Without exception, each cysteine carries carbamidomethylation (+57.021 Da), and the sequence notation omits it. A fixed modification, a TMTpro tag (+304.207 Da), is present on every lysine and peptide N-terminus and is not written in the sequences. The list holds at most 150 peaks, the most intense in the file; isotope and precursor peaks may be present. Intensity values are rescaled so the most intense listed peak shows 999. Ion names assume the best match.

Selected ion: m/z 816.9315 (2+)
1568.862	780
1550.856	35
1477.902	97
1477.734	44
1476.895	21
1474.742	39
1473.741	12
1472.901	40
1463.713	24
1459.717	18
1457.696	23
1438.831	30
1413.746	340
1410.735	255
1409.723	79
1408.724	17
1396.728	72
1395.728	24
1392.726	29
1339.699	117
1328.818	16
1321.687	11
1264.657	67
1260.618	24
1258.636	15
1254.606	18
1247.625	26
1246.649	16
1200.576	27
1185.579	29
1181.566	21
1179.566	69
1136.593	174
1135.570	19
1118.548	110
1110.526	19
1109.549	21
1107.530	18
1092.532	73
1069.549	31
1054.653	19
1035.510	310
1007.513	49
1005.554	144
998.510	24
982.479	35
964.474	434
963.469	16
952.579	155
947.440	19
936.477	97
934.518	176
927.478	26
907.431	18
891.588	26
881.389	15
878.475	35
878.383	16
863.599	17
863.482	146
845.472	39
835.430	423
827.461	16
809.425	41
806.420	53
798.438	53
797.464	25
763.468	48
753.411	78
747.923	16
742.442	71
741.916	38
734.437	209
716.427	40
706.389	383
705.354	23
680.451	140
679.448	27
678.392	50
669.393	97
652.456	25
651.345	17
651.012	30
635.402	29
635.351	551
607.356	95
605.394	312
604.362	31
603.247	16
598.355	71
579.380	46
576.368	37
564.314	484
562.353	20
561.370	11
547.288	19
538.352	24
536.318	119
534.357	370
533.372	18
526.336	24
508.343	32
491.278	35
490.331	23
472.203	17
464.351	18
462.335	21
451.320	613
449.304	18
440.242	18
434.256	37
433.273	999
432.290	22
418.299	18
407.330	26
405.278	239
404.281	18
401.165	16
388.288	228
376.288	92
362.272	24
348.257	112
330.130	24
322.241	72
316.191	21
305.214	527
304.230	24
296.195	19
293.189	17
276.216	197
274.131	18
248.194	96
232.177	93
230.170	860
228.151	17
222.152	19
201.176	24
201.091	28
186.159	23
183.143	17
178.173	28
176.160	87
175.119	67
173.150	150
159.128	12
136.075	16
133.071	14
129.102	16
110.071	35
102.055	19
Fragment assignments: 102.06 -> immonium E; 305.21 -> cleaved tag; 330.13 -> int(AEE); 401.17 -> int(AAEE); 405.28 -> a1; 433.27 -> b1; 451.32 -> y1; 534.36 -> y2-CH4SO; 536.32 -> a2; 547.29 -> b2-NH3; 564.31 -> b2; 598.36 -> y2; 605.39 -> y3-CH4SO; 607.36 -> a3; 635.35 -> b3; 669.39 -> y3; 678.39 -> a4; 706.39 -> b4; 734.44 -> y4-CH4SO; 798.44 -> y4; 835.43 -> b5; 863.48 -> y5-CH4SO; 927.48 -> y5; 934.52 -> y6-CH4SO; 936.48 -> a6; 947.44 -> b6-NH3; 964.47 -> b6; 998.51 -> y6; 1005.55 -> y7-CH4SO; 1007.51 -> a7; 1035.51 -> b7; 1069.55 -> y7; 1118.55 -> b8-CH4SO; 1136.59 -> y8-CH4SO
Sequence: QMAAEEAM(+15.99)K
ID confidence: secure
Mods: oxidation on M8
Formula: C56[13C]14H119N13[15N]4O22S2
Calculated mass: 1631.8508 Da
Intensity explained: 53%
Protein: Double-stranded RNA-specific adenosine deaminase (ADAR, P55265)
Position in protein: 670-678
Precursor neutral mass: 1631.848 Da

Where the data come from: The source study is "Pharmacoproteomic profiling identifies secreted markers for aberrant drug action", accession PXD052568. The sample was taken from Homo sapiens. The sample: strain: HepaRG. Cleavage enzyme: trypsin.